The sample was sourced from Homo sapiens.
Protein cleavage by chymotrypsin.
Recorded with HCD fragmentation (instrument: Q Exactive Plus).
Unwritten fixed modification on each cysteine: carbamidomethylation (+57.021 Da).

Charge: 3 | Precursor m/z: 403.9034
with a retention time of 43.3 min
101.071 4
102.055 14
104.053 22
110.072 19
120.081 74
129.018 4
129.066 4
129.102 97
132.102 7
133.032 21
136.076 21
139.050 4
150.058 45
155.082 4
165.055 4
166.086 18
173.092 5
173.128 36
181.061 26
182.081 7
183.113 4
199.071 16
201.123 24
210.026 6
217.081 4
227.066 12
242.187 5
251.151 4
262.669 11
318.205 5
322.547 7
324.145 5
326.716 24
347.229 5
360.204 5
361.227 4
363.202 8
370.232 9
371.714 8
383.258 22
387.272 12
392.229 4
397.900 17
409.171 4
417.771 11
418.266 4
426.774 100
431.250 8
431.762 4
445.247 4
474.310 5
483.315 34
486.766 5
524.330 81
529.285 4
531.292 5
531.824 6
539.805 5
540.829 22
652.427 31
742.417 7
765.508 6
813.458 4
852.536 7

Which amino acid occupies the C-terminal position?
Residue: leucine or isoleucine (L/I).

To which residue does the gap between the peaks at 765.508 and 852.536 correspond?
With a residue mass of 87.032, serine (S) matches the gap of 87.028.

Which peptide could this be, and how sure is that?
EDLSLKHRVL
Assignment confidence: 99%

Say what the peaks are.
102.06 -> a1+, 110.07 -> imm(H), 132.10 -> y1+, 173.13 -> internal LS-CO, 183.11 -> internal LS-H2O, 201.12 -> internal LS, 217.08 -> a2+, 227.07 -> b2-H2O+, 242.19 -> internal LK, 262.67 -> y4++, 318.21 -> y5-NH3++, 322.55 -> y8+++, 326.72 -> y5++, 383.26 -> y6++, 387.27 -> y3+, 397.90 -> precursor-H2O+++, 417.77 -> y7-H2O++, 426.77 -> y7++, 474.31 -> y8-H2O++, 483.32 -> y8++, 524.33 -> y4+, 531.29 -> b9-NH3++, 531.82 -> y9-H2O++, 539.81 -> b9++, 540.83 -> y9++, 652.43 -> y5+, 765.51 -> y6+, 852.54 -> y7+